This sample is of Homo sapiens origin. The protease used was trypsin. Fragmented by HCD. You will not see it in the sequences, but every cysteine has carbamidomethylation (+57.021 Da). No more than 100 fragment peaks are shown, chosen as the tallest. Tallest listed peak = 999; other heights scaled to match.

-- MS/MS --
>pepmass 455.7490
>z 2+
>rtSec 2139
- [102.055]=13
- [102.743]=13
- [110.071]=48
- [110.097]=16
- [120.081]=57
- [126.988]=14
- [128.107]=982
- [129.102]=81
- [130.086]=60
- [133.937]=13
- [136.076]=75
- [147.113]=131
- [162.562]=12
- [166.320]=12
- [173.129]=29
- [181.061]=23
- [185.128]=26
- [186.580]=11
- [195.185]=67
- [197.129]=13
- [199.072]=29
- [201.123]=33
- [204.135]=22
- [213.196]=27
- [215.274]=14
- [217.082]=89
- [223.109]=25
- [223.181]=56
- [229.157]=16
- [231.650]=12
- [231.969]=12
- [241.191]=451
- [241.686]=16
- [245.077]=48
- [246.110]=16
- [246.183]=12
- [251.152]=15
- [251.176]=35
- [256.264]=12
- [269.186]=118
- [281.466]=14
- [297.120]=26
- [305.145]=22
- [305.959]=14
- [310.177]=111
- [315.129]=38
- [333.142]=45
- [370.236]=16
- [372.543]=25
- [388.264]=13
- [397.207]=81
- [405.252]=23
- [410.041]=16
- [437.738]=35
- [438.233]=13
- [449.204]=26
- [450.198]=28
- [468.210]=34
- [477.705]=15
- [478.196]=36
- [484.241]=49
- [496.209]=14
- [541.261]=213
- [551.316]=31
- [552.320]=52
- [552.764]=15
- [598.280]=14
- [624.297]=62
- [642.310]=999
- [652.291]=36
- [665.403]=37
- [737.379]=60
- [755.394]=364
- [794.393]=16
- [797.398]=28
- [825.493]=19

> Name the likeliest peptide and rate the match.
[Acetyl]-LLTGSSYK
How sure: secure

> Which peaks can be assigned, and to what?
* 642.31 = y6
* 128.11 = a1
* 241.19 = a2
* 755.39 = y7
* 541.26 = y5
* 147.11 = y1
* 269.19 = b2
* 310.18 = y2
* 397.21 = y3
* 129.10 = y1-H2O
* 136.08 = immonium Y
* 624.30 = y6-H2O
* 737.38 = y7-H2O
* 130.09 = y1-NH3
* 484.24 = y4
* 333.14 = TGSS internal
* 251.18 = b2-H2O
* 370.24 = b3
* 246.11 = TGS internal